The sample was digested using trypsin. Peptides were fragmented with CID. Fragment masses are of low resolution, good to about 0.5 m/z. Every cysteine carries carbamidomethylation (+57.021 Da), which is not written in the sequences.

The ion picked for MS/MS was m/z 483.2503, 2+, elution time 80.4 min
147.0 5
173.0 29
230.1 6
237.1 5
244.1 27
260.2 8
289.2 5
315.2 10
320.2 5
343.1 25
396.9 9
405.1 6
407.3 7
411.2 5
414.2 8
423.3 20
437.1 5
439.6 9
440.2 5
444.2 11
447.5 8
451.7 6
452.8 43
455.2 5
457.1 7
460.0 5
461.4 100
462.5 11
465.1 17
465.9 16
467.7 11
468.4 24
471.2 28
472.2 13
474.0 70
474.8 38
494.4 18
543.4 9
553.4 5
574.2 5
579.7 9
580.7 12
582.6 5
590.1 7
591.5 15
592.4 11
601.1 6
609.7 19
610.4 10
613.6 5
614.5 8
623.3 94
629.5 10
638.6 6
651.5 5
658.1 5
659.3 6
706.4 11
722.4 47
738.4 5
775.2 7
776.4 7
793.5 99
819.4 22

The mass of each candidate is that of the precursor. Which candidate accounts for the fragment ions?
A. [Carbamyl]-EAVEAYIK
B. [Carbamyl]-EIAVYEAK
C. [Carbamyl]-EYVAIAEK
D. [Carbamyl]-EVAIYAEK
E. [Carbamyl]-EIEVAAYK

A.

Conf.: 0.90
Ion assignments:
y1	147.0
y2	260.2
y3	423.3
y4	494.4
y5	623.3
y6	722.4
y7	793.5
b1	173.0
b2	244.1
b3	343.1
b5	543.4
b6	706.4
b7	819.4
y7-NH3	776.4
a3	315.2
a4	444.2
precursor-H2O++	474.0